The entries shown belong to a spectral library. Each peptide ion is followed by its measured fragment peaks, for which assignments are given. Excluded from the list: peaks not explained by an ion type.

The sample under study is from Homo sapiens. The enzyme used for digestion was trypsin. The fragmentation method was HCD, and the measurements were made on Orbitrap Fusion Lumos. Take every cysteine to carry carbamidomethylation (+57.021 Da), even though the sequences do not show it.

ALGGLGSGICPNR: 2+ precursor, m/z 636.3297
(157.134, 27) = a2
(175.119, 4) = y1
(185.129, 12) = b2
(228.135, 7) = internal LGG
(242.150, 5) = b3
(271.177, 5) = a4
(285.156, 3) = internal GGLG
(299.172, 24) = b4
(369.189, 2) = y3-NH3
(384.261, 19) = a5
(386.216, 24) = y3
(412.256, 7) = b5
(421.702, 2) = y8-H2O++
(441.283, 4) = a6
(469.278, 2) = b6
(487.249, 3) = y9++
(535.265, 6) = y11-H2O++
(538.299, 3) = b7-H2O
(544.271, 5) = y11++
(546.247, 29) = y4
(595.321, 2) = b8-H2O
(600.812, 3) = y12++
(613.331, 2) = b8
(627.326, 7) = parent-H2O++
(659.330, 8) = y5
(708.405, 2) = b9-H2O
(716.352, 30) = y6
(803.384, 26) = y7
(842.398, 5) = y8-H2O
(860.405, 100) = y8
(973.490, 13) = y9
(1030.511, 10) = y10
(1069.521, 2) = y11-H2O
(1087.532, 46) = y11
Estimated probability: 99%

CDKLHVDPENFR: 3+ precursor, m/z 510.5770
(175.119, 10) = y1
(327.655, 17) = b5++
(331.667, 21) = y5++
(426.192, 9) = b7-NH3++
(434.703, 33) = b7++
(436.230, 12) = y3
(465.248, 7) = internal LHVD
(565.273, 8) = y4
(626.307, 7) = a5
(654.303, 18) = b5
(662.326, 100) = y5
(777.352, 21) = y6
Estimated probability: 99%

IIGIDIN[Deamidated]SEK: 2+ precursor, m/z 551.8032
(129.102, 3) = y1-H2O
(143.118, 2) = internal IG-CO
(147.113, 3) = y1
(171.113, 2) = internal IG
(199.181, 62) = a2
(201.123, 2) = internal ID-CO
(227.176, 19) = b2
(229.118, 1) = internal ID
(276.156, 1) = y2
(284.197, 9) = b3
(286.140, 2) = internal GID
(363.188, 11) = y3
(399.225, 2) = internal IGID
(478.215, 12) = y4
(495.261, 3) = y9++
(591.299, 13) = y5
(706.326, 17) = y6
(819.410, 5) = y7
(858.421, 3) = y8-H2O
(876.431, 100) = y8
(989.515, 13) = y9
Estimated probability: 99%

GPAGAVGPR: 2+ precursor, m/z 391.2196
(127.087, 60) = a2
(129.066, 2) = internal AG
(141.102, 6) = internal PA-CO
(155.082, 49) = b2
(169.097, 5) = internal PA
(175.119, 9) = y1
(198.124, 3) = a3
(208.108, 4) = b3-H2O
(226.119, 16) = b3
(255.145, 8) = y2-NH3
(272.172, 4) = y2
(283.141, 5) = b4
(297.156, 2) = internal PAGA
(312.167, 11) = y3-NH3
(326.183, 7) = a5
(329.193, 26) = y3
(354.177, 6) = b5
(362.709, 19) = y8++
(382.214, 4) = parent-H2O++
(382.709, 3) = parent-NH3++
(411.235, 3) = y4-NH3
(428.262, 27) = y4
(499.299, 17) = y5
(556.320, 84) = y6
(627.357, 100) = y7
Estimated probability: 99%